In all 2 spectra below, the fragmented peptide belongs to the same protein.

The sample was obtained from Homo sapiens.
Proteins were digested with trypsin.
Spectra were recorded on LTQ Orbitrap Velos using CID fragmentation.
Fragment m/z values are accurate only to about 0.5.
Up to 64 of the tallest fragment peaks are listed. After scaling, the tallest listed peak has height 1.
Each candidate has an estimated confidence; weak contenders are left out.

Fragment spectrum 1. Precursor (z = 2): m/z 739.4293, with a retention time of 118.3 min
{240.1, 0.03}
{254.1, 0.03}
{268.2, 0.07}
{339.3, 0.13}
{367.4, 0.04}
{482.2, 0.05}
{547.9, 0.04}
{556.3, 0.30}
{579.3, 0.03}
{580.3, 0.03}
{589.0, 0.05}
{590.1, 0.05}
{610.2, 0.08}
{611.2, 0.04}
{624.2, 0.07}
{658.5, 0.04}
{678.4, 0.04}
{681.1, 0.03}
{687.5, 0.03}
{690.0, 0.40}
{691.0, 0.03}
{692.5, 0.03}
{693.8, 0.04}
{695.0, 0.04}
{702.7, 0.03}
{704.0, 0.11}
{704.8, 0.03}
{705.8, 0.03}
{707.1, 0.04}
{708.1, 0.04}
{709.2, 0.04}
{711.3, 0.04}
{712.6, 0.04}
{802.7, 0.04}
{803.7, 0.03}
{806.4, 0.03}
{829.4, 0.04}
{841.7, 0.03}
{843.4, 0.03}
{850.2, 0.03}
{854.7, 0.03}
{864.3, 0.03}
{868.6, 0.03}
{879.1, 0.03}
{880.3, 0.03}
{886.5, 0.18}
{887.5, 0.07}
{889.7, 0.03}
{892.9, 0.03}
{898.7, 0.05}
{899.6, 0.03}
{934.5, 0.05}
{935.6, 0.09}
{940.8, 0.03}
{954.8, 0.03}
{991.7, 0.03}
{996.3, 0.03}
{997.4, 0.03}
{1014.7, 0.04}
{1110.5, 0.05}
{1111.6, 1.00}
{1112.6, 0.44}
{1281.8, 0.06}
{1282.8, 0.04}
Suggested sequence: VPGLPQYLQSLTR[Label:13C(6)]
Certainty: 0.99
Marked peaks:
254.1: b3
339.3: a4
367.4: b4
482.2: y4
556.3: y9^2
610.2: y5
611.2: y5 isotope
690.0: y12^2
886.5: y7
887.5: y7 isotope
1014.7: y8
1111.6: y9
1112.6: y9 isotope
1281.8: y11
1282.8: y11 isotope

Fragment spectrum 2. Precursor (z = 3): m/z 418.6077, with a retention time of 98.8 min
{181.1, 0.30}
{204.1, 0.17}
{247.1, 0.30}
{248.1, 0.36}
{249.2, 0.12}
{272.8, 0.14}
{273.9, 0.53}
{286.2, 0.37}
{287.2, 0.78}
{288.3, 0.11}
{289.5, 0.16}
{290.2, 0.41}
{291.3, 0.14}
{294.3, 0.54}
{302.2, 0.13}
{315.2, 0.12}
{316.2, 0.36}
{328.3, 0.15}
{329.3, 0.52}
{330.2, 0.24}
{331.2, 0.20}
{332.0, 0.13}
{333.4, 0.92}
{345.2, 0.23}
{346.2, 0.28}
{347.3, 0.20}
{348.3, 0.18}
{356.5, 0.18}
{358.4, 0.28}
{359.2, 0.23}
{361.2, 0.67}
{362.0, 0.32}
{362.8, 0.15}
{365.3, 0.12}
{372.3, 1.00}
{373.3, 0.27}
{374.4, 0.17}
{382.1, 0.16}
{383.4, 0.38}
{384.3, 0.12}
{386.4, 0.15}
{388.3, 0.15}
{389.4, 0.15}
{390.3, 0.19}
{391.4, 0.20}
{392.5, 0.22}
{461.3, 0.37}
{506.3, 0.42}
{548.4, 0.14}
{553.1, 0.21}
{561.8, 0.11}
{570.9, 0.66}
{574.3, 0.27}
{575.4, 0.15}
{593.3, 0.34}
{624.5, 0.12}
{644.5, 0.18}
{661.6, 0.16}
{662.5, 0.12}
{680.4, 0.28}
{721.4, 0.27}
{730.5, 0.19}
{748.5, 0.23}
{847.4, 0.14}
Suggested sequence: IPHLISSVLLR[Label:13C(6)]
Certainty: 0.99
Marked peaks:
181.1: y1
204.1: y3^2
294.3: y2
461.3: b4
506.3: y4
570.9: y10^2
574.3: b5
593.3: y5
680.4: y6
748.5: b7
847.4: b8

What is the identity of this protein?
tRNA (32-2'-O)-methyltransferase regulator THADA (THADA, Q6YHU6).